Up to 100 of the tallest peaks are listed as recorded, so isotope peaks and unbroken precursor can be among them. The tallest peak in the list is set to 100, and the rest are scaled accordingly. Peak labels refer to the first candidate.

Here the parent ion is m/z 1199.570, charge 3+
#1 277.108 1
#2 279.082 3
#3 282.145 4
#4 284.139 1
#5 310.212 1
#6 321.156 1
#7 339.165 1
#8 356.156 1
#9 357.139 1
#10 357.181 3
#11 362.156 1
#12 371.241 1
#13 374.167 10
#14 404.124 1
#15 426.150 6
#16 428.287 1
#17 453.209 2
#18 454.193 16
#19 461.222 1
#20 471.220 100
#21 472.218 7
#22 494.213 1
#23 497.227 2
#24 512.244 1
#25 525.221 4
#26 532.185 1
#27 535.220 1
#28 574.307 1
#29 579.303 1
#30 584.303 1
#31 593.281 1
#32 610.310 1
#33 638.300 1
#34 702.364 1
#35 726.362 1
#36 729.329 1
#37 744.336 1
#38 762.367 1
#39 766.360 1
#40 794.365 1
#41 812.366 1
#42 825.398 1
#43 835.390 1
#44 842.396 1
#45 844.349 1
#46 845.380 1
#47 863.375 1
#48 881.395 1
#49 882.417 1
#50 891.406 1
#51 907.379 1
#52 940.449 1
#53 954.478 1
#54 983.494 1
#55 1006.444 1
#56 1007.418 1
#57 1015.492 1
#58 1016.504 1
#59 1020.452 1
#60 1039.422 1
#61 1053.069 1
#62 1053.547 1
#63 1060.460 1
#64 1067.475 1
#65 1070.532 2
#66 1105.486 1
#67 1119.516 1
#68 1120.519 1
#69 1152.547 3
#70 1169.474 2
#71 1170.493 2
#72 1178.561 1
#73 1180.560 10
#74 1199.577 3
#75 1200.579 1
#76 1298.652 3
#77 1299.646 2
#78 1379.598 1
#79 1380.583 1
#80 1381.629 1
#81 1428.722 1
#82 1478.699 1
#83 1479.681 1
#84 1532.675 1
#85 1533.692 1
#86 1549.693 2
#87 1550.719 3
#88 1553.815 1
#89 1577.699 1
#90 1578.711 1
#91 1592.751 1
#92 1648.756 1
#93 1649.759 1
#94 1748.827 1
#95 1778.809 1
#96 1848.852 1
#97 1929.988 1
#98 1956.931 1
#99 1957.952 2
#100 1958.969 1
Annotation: 277.108 y_3 | 279.082 b_2 | 282.145 internal-PPS | 310.212 internal-PLV | 339.165 internal-PPSG | 356.156 y_4-H2O | 357.139 y_4-NH3 | 374.167 y_4 | 404.124 internal-QDC[Carbamidomethyl] | 426.150 b_3 | 453.209 y_5-H2O | 454.193 y_5-NH3 | 461.222 b_4-CH4SO | 471.220 y_5 | 497.227 a_4 | 525.221 b_4 | 574.307 b_5-CH4SO | 584.303 y_6 | 610.310 a_5 | 638.300 b_5 | 702.364 b_6-CH4SO | 766.360 b_6 | 842.396 y_9 | 863.375 b_7-H2O | 881.395 b_7 | 1169.474 b_9 | 1379.598 b_11 | 1478.699 b_12 | 1648.756 y_16 | 1649.759 y_16 isotope
Likeliest peptide: MM[Oxidation]FVLQDC[Carbamidomethyl]QPLVVGGQEYKEDLGTNSGLPPSGN (tentative, 45%) / M[Oxidation]MFVLQDC[Carbamidomethyl]QPLVVGGQEYKEDLGTNSGLPPSGN (tentative, 45%)
Another precursor seems to contribute: FYTERDPSAIPWSETGADYIVESTGVFTTTEK/3 at m/z 1199.90, with 726.362 y_6 | 1067.475 b_9 | 1070.532 y_10 | 1180.560 b_10 | 1199.577 y_11 | 1550.719 b_13

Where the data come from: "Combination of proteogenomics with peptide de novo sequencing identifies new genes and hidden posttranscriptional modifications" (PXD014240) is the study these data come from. Taxonomy: Sordaria macrospora. Experimental condition: strain: R19027 (wild type); genotype: wild type; genome: PRJNA391581; material: mycelium; time: 7 days; medium: BMM liquid medium; method: trypsin digestion, pH 8. Proteins were proteolysed with trypsin.